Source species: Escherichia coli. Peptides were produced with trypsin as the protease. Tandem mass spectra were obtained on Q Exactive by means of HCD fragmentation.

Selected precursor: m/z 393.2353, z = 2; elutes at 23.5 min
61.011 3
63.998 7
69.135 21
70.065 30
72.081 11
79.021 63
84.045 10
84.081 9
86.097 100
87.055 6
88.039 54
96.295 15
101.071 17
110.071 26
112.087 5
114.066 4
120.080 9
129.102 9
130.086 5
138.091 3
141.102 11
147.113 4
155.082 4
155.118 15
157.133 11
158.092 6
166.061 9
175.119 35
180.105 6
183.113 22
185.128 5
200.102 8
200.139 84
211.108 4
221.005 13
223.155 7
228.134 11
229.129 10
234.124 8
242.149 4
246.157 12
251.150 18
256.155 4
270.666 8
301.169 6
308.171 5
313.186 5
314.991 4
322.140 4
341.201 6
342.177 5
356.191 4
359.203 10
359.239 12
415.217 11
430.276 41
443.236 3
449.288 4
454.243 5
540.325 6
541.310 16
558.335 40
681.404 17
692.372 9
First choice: NLQAIAR
Match probability: 99%
Modifications: none
Cleavages seen: 5 of 6
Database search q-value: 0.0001
Organism: Escherichia coli
Order taken from the database: N1-L2
Annotation: y1+ (175.119) | y2+ (246.157) | y3+ (359.239) | y4+ (430.276) | y5+ (558.335) | b2+ (228.134) | b3+ (356.191) | y1-NH3+ (158.092) | y2-NH3+ (229.129) | y5-NH3+ (541.310) | b2-NH3+ (211.108) | a1+ (87.055) | a2+ (200.139) | internal AI-CO (157.133) | internal AI (185.128) | internal QA (200.102) | internal LQ (242.149) | internal LQA (313.186) | immonium Q-NH3 (84.045) | immonium L/I (86.097) | immonium Q (101.071) | immonium R-NH3 (112.087)